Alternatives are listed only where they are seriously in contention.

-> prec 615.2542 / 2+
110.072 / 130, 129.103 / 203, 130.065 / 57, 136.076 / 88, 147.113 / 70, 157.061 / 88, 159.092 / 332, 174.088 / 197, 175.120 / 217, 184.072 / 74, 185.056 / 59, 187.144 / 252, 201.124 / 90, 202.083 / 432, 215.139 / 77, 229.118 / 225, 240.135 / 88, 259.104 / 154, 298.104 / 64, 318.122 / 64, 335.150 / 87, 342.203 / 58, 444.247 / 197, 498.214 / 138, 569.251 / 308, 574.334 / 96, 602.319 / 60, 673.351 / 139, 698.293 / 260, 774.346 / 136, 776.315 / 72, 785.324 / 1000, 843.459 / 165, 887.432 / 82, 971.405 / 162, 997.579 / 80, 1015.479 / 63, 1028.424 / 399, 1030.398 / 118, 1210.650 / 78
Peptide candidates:
1. NSGWSEAYC[Carbamidomethyl]R [secure, 99%]
PTMs: carbamidomethylation on C9
Elemental formula: C51H72N16O18S
Bonds covered: 8 of 9
Measured neutral mass: 1228.494 Da
Residues whose order the peaks leave open: N1-S2
Explained peaks:
  785.324 y6
  202.083 b2
  1028.424 y8
  159.092 immonium W
  569.251 y4
  698.293 y5
  175.120 y1
  174.088 a2
  971.405 y7
  259.104 b3
  498.214 y3
  136.076 immonium Y
  335.150 y2
  184.072 b2-H2O
  318.122 y2-NH3
  185.056 b2-NH3

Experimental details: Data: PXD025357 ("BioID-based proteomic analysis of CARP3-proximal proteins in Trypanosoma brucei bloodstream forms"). This sample is of Trypanosoma brucei origin. Experimental condition: material: cells; time: bloodstream form. The enzyme used for digestion was trypsin. Spectra were acquired on Q Exactive. Charge deconvolution was applied to those fragments whose charge was readable.